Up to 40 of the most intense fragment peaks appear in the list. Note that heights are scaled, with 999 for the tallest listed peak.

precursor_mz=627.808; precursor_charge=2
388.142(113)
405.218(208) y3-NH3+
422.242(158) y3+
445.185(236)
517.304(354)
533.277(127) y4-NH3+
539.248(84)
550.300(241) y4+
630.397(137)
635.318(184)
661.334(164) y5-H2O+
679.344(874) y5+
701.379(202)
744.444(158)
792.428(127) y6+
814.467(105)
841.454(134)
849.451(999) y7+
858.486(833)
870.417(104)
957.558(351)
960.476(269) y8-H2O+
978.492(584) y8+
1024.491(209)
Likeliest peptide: EFEGIEQQFK
Posterior probability: 99%
Elemental formula: C57H83N13O19 | Calculated monoisotopic mass: 1253.5928 Da | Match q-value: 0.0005 | Neutral mass: 1253.601 Da | Order not fixed by the main ion series: E1-F2, Q8-K10

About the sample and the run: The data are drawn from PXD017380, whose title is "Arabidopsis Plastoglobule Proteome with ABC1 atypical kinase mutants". Organism of origin: Arabidopsis thaliana. Sample conditions: strain: Col-0; time: 2.5 weeks growth; medium: soil, 16 hour photoperiod. Protease for the digest: trypsin. The mass spectrometer was Q Exactive.